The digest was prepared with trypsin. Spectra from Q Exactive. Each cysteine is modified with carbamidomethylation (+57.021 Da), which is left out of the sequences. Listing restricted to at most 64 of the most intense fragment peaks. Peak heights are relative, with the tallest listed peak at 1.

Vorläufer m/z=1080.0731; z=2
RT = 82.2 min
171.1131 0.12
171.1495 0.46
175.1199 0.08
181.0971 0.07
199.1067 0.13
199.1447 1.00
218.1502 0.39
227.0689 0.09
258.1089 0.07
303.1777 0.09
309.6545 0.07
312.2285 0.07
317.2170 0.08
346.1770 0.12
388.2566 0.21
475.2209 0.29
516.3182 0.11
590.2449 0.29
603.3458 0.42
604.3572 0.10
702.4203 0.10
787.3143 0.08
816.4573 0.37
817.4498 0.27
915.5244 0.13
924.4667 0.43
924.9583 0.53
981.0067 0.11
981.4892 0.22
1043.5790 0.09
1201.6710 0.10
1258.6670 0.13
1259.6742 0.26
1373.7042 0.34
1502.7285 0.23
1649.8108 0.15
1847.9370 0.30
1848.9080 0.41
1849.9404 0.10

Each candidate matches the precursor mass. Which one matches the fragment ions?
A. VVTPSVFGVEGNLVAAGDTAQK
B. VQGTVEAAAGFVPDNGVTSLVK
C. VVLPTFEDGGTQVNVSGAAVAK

C, VVLPTFEDGGTQVNVSGAAVAK. The counts of b and y ions that match are 2 for A, 0 for B and 19 for C.

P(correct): 99%
Annotation:
218.15,y(2)
317.22,y(3)
388.26,y(4)
516.32,y(6)
603.35,y(7)
702.42,y(8)
816.46,y(9)
915.52,y(10)
1043.58,y(11)
1201.67,y(13)
1258.67,y(14)
1373.70,y(15)
1502.73,y(16)
1649.81,y(17)
1847.94,y(19)
924.47,y(19)^2
981.01,y(20)^2
199.14,b(2)
312.23,b(3)
171.15,a(2)
171.11,int(AV)
181.10,int(PT-H2O)
199.11,int(PT)
346.18,int(PTF)
475.22,int(PTFE)
590.24,int(PTFED)